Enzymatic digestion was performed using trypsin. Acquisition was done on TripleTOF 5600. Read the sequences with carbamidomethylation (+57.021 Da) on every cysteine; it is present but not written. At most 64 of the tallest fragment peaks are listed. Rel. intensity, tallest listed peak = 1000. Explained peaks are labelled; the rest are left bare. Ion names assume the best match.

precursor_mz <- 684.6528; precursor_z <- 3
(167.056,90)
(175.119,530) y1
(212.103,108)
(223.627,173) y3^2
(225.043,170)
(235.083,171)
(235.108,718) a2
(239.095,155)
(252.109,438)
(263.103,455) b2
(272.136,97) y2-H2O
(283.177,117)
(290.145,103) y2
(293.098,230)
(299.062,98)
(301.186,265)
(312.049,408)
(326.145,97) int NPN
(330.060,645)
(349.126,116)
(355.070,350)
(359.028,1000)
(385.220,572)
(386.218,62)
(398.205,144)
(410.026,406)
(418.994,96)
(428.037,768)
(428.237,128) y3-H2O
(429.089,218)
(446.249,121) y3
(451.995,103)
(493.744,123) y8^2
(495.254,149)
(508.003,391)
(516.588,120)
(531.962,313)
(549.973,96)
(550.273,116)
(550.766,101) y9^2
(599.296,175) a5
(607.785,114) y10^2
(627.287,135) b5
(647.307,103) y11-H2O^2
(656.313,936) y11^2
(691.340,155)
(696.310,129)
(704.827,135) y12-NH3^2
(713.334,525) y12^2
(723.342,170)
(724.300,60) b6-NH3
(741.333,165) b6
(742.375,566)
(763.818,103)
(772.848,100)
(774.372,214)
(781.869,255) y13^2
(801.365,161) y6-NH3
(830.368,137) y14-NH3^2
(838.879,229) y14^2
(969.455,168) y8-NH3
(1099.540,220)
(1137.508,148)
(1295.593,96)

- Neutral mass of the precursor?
  Using (m/z − 1.00728) × 3, the mass is 2050.937 Da.

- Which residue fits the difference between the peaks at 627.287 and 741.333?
  Taking the difference yields 114.046, in agreement with asparagine (N), residue mass 114.043.

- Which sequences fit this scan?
  DFLNHNPNNPAWADRDR
Reliability: 99%

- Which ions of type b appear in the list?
  b2, b5 and b6.

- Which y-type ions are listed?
  y1, y2, y3, y8, y9, y10, y11, y12, y13 and y14.

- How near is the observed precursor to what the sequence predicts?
  The m/z should be 684.6525 in theory, so the error is +0.4 ppm.

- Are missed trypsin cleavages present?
  Count: 1. Location: after R15.